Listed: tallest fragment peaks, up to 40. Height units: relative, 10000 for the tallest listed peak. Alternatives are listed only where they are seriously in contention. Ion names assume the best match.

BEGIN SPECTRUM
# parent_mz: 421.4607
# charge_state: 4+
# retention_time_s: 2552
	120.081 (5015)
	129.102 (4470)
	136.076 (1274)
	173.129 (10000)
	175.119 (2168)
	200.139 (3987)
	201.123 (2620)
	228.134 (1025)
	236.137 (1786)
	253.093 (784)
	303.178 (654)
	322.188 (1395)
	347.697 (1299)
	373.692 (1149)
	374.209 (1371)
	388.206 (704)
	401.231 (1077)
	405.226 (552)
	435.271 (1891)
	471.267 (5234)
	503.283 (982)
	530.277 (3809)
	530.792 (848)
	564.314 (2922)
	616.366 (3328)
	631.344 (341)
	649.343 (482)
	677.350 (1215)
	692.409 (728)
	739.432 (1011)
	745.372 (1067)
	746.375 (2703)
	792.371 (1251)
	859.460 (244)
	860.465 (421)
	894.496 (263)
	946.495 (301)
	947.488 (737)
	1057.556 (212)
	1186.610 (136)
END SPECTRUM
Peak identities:
* 120.081 = imm F
* 136.076 = imm Y
* 175.119 = y1
* 322.188 = y2
* 435.271 = y3
* 564.314 = y4
* 692.409 = y5
* 894.496 = y7
* 1186.610 = y9
What it could be:
* MLDHEYTTKEIFR - 99%
Elemental formula: C75H115N19O23S | Intensity explained: 22% | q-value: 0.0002 | Measured neutral mass: 1681.814 Da | Order taken from the database: M1-H4, E5-Y6
Likely interfering peptide: RMLEFDPAQR (3+), giving y2 303.178, b3 401.231, y4 471.267, b4 530.277, b6 792.371

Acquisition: The sample material stems from Mus musculus. Digestion of the proteins employed trypsin. Fragmentation by HCD; spectra measured on Q Exactive HF-X.